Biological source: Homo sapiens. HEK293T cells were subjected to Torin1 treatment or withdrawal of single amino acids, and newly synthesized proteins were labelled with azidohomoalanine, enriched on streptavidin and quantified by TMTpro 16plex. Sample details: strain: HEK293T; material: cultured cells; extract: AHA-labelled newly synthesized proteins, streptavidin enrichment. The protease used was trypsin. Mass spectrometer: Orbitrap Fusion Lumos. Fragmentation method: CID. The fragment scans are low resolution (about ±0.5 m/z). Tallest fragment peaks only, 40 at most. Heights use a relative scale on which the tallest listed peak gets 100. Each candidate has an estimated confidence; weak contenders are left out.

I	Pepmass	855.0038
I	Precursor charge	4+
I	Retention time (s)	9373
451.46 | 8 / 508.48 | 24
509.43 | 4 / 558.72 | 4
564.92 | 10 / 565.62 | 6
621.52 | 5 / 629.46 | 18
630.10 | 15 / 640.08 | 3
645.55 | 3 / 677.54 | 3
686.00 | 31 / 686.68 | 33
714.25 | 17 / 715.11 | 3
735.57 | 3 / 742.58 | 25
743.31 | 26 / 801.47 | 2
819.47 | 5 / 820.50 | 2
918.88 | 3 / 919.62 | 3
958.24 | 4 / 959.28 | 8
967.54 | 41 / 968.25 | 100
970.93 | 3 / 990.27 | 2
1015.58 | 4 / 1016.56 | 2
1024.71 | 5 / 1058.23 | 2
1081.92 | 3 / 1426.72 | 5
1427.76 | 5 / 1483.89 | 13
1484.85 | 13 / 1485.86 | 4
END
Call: (tmtpro)-IIQELNLEILPPPEDPSVPVALNIGK(tmtpro), 90%
Elemental formula: C145[13C]14H264N32[15N]4O45
Theoretical neutral mass: 3415.9827 Da
Precursor error: +1.0 ppm
Explained intensity: 40%
Bond coverage: 10 of 25
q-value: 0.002
Source protein: ATP-dependent RNA helicase A (DHX9, Q08211)
Position in protein: 289-314
Taxon: Homo sapiens
Precursor neutral mass: 3415.986 Da
Peptide ends: one end was not made by the enzyme
Annotated peaks:
451.46	y1
508.48	y2
621.52	y3
735.57	y4
919.62	y6
558.72	y8(2+)
967.54	y16(2+)
564.92	b7(2+)
629.46	b8(2+)
686.00	b9(2+)
742.58	b10(2+)
1483.89	b10 or b25(2+)
509.43	y2 isotope